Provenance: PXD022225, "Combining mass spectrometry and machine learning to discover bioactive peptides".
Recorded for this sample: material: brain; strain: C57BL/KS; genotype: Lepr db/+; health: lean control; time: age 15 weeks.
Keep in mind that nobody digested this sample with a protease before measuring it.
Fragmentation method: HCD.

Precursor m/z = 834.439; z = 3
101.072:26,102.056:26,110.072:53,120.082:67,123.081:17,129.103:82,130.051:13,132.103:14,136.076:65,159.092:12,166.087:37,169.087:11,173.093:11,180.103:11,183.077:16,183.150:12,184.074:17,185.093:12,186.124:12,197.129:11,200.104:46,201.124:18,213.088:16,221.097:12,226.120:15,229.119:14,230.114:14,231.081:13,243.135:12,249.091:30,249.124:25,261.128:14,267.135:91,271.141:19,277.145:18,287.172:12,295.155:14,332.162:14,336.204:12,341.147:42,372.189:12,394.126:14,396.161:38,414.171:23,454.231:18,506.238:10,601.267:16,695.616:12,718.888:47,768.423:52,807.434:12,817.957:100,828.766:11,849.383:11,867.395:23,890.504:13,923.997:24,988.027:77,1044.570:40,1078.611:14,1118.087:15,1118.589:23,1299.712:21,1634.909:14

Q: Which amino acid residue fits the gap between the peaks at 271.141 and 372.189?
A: gap=101.048; residue=threonine (T); residue mass=101.048

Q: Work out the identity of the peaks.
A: {"y1": 166.087, "y2": 267.135, "y3": 414.171, "y7": 867.395, "b2": 200.104, "b3": 271.141, "b4": 372.189, "b13": 1299.712, "b14²⁺": 718.888, "b15²⁺": 768.423, "b16": 1634.909, "b16²⁺": 817.957, "b18²⁺": 923.997, "b19²⁺": 988.027, "b20²⁺": 1044.570, "b21²⁺": 1118.087, "y2-H2O": 249.124, "y3-H2O": 396.161, "y7-H2O": 849.383, "b2-NH3": 183.077, "precursor-NH3³⁺": 828.766, "int(AT)": 173.093, "int(PD-CO)": 185.093, "int(GK)": 186.124, "int(VP)": 197.129, "int(PD)": 213.088, "int(M[Oxidation]T-CO)": 221.097, "int(ATG)": 230.114, "int(M[Oxidation]T-H2O)": 231.081, "int(M[Oxidation]T)": 249.091, "int(LM[Oxidation])": 261.128, "int(TGK)": 287.172, "int(VHV)": 336.204, "int(PDQ)": 341.147, "int(PDQL)": 454.231, "int(PDQLM[Oxidation])": 601.267, "immonium Q": 101.072, "immonium H": 110.072, "immonium F": 120.082, "immonium Y": 136.076, "b21²⁺ isotope": 1118.589}

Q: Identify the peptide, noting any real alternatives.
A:
1. AQATGKPAQYIAVHVVPDQLM[Oxidation]TF, secure

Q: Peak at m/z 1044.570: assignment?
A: It is b20²⁺ at m/z 1044.570: the first 20 residues (AQATGKPAQYIAVHVVPDQL), charge 2+.